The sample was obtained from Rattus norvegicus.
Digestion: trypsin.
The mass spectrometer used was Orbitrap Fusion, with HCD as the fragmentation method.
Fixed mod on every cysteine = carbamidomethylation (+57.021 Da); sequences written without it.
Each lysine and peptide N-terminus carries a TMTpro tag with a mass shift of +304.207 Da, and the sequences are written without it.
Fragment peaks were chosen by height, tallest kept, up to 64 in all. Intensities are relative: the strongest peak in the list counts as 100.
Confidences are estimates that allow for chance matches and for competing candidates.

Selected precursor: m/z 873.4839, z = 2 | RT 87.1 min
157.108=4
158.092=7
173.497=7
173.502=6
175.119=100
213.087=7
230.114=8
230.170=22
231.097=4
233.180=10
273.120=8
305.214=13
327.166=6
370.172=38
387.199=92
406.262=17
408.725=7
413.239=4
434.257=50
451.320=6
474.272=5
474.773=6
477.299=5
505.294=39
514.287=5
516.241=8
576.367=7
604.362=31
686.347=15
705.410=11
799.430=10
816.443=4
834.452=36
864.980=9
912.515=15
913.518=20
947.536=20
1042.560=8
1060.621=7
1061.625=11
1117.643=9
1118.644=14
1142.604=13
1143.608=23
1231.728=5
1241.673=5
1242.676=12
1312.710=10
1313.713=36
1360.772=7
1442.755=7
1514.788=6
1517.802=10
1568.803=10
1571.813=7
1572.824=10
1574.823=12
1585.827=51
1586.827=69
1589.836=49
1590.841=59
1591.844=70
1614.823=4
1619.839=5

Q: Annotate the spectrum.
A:
- 175.119: y(1) +R
- 387.199: y(3) +PD
- 516.241: y(4) +E
- 686.347: y(6) +GI
- 799.430: y(7) +L
- 912.515: y(8) +I
- 1142.604: y(10) +TE
- 1241.673: y(11) +V
- 1312.710: y(12) +A
- 434.257: b(1) +E
- 505.294: b(2) +A
- 604.362: b(3) +V
- 705.410: b(4) +T
- 834.452: b(5) +E
- 947.536: b(6) +I
- 1060.621: b(7) +L
- 1117.643: b(8) +G
- 157.108: y(1)-H2O
- 158.092: y(1)-NH3
- 273.120: y(2)-NH3
- 370.172: y(3)-NH3
- 816.443: b(5)-H2O
- 406.262: a(1)
- 477.299: a(2)
- 576.367: a(3)
- 213.087: int PD
- 231.097: int TE
- 413.239: int EILG
- 305.214: tag ion

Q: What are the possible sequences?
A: {"EAVTEILGIEPDR": 0.99}